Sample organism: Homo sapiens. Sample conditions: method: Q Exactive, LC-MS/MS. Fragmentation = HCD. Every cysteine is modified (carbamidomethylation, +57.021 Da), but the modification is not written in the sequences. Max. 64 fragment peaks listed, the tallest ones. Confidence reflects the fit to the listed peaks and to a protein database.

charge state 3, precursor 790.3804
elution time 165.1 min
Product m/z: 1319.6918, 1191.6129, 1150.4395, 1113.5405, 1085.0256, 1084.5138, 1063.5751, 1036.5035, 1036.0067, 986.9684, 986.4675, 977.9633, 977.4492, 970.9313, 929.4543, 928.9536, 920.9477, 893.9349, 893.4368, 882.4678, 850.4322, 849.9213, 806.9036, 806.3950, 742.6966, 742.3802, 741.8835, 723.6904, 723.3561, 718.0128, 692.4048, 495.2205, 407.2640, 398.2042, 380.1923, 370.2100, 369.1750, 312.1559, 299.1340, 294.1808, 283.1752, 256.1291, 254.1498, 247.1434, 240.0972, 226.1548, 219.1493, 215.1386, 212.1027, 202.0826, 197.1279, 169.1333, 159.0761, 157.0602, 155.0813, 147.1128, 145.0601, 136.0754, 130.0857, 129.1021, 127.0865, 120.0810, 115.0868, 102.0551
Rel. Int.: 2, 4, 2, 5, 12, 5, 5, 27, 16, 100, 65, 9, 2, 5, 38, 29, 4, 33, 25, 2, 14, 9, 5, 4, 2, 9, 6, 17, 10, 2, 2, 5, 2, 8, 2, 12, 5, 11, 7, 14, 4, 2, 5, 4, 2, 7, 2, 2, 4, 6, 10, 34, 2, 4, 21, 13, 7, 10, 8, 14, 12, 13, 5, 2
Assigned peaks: 102.0551: imm E; 120.0810: imm F; 129.1021: y1-H2O; 130.0857: y1-NH3; 136.0754: imm Y; 145.0601: b2; 147.1128: y1; 202.0826: b3; 212.1027: int GGP; 254.1498: int GPV; 294.1808: y2; 299.1340: b4; 312.1559: int PVD; 369.1750: int GPVD; 370.2100: a5; 380.1923: b5-H2O; 398.2042: b5; 407.2640: y3; 495.2205: b6-H2O; 692.4048: y5; 723.3561: y18³⁺; 723.6904: y18³⁺ M+1; 741.8835: y11²⁺; 742.3802: y11²⁺ M+1; 806.3950: y12²⁺; 806.9036: y12²⁺ M+1; 849.9213: y13²⁺; 893.4368: y14²⁺; 893.9349: y14²⁺ M+1; 928.9536: y15²⁺; 929.4543: y15²⁺ M+1; 977.4492: y16-H2O²⁺; 977.9633: y16-NH3²⁺; 986.4675: y16²⁺; 986.9684: y16²⁺ M+1; 1036.0067: y17²⁺; 1036.5035: y17²⁺ M+1; 1063.5751: y8; 1084.5138: y18²⁺; 1319.6918: y10
Best match: SGGPVDASSEYQQELERELFK
Probability correct: 99%
PTMs: none
Monoisotopic mass: 2368.1183 Da
Protein: ATP synthase peripheral stalk subunit F6, mitochondrial (ATP5PF, P18859)
Position in protein: 57-77
Order taken from the database: S1-G2, E14-E16, R17-E18